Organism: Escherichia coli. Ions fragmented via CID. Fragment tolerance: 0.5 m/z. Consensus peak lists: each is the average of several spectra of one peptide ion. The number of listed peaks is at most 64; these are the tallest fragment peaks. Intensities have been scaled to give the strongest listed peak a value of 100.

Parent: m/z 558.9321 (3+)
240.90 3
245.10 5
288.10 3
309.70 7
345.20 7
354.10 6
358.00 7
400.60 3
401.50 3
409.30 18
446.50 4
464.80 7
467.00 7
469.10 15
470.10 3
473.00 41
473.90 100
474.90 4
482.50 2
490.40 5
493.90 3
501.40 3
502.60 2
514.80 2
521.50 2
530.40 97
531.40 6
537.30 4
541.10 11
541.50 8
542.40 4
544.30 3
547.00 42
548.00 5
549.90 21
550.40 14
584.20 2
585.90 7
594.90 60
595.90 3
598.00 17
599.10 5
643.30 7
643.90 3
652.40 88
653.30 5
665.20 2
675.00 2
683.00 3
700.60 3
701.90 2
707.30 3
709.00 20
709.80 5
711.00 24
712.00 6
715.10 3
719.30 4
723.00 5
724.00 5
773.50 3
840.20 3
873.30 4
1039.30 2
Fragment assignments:
- y(8)(2+), 473.90
- y(9)(2+), 530.40
- y(11)(2+), 652.40
- y(10)(2+), 594.90
- y(12)(3+), 473.00
- y(12)(2+), 709.00
- y(7)(2+), 409.30
- b(4)-H2O, 469.10
- b(4)-H2O isotope, 470.10
- y(13)(2+), 773.50
Top hit: EELDEIEQAKDEAR, 0.99
Modifications: none | Theoretical neutral mass: 1673.7744 Da | Share of listed intensity explained: 57% | Backbone bonds with an ion: 7 of 13 | Protein match: Co-chaperone protein HscB (hscB, P0A6L9)